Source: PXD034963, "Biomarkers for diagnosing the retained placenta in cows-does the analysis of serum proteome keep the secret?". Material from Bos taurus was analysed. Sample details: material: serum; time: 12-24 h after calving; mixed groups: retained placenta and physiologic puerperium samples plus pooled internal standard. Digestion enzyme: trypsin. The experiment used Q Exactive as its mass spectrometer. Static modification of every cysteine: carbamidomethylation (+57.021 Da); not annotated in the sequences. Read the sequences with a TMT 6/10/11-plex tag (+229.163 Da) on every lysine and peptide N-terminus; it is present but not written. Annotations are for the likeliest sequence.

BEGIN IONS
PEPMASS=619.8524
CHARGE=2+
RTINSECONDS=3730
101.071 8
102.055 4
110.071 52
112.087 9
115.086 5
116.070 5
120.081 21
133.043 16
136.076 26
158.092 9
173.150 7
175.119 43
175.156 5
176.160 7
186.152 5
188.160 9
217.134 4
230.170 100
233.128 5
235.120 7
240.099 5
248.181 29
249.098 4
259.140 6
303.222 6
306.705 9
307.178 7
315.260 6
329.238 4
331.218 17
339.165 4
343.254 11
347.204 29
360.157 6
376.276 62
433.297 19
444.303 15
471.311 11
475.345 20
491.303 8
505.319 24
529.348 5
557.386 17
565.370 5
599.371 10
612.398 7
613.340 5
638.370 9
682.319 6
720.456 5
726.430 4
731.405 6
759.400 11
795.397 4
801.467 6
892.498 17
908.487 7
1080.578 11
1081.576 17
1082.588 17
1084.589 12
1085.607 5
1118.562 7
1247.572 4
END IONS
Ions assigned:
y_1+ +R: 175.119
y_3+ +AT: 347.204
y_6+ +YGD: 682.319
y_7+ +I: 795.397
y_8+ +L: 908.487
b_1+ +T: 331.218
b_2+ +L: 444.303
b_3+ +I: 557.386
b_4+ +Y: 720.456
b_6+ +GD: 892.498
y_1-NH3+: 158.092
y_2-NH3+: 259.140
a_1+: 303.222
imm R-NH3: 112.087
imm Y: 136.076
cleaved tag: 230.170
Best candidate: TLIYGDATR (firm)
PTMs: only the fixed ones
Molecular formula: C52[13C]4H92N13[15N]O17
Precursor error: +2.7 ppm
Share of listed intensity explained: 37%
Bond coverage: 6 of 8
Protein's organism: Bos taurus